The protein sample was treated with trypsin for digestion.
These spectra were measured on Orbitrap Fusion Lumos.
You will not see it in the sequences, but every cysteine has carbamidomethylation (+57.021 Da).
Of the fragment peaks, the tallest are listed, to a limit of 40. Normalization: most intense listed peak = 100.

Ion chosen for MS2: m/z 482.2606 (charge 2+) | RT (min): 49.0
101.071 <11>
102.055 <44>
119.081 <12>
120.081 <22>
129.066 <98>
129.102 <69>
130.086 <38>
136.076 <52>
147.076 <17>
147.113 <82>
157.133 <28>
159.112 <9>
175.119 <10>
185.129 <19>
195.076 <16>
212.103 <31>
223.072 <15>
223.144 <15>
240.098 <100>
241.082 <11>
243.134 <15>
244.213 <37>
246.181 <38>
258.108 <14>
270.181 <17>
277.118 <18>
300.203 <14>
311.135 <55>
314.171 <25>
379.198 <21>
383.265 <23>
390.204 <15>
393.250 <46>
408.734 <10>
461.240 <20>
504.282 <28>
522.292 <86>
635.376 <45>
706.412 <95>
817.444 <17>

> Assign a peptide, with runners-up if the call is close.
1. EQAIEFVK, probability 0.99

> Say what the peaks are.
b2-H2O	240.10
y6	706.41
y4	522.29
y1	147.11
y1-H2O	129.10
b3-H2O	311.14
y3	393.25
y5	635.38
a1	102.06
y1-NH3	130.09
y2	246.18
int(AI-CO)	157.13
y4-H2O	504.28
int(AIE)	314.17
imm. F	120.08
int(AIEF)	461.24
int(AI)	185.13
int(EF)	277.12
y7-NH3	817.44
int(IE)	243.13
int(IEF)	390.20
b2	258.11
b2-NH3	241.08
imm. Q	101.07
y7-H2O++	408.73

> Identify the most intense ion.
The ion b2-H2O accounts for m/z 240.098: the first 2 residues (EQ), charge 1+ after loss of water.

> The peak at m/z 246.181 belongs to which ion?
The m/z 246.181 peak is y2, meaning the last 2 residues (VK), charge 1+.

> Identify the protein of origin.
90 kDa heat shock protein, putative (EHI_163480, C4M3S9), residues 643 to 650.

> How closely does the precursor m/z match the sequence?
Compared with the calculated m/z (482.2609), the error amounts to -0.7 ppm.